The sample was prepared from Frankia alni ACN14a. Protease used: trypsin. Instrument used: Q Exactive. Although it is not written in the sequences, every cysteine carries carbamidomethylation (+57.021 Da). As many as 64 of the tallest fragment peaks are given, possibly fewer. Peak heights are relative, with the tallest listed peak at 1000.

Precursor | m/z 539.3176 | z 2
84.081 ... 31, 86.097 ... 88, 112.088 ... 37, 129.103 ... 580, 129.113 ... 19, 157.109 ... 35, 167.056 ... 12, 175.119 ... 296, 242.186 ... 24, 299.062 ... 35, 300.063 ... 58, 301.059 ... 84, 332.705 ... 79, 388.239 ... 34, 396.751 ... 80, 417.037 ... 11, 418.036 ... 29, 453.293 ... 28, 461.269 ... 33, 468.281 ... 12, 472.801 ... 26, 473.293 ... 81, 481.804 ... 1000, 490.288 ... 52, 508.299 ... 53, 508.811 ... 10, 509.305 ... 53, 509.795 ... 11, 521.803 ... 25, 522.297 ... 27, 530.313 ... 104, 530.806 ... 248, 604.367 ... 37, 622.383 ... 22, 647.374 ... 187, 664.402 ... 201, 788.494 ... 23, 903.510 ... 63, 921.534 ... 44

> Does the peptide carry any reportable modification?
Nope.

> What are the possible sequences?
DGLKPVHRR
Probability correct: 0.99

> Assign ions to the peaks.
immonium K-NH3: 84.081
immonium L/I: 86.097
immonium R-NH3: 112.088
immonium R: 129.113
y1-H2O: 157.109
y1: 175.119
internal-LK: 242.186
y5^2: 332.705
y6-NH3^2: 388.239
y6^2: 396.751
y7^2: 453.293
y3: 468.281
y8-NH3^2: 473.293
y8^2: 481.804
internal-PVHR: 490.288
prec-H2O^2: 530.313
prec-NH3^2: 530.806
y5-NH3: 647.374
y5: 664.402
b8: 903.510

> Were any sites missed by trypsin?
No cut occurred after R8, so the count is 1.

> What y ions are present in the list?
y1, y3, y5, y6, y7 and y8.

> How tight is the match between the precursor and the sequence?
m/z (calc) = 539.3174; error = +0.3 ppm.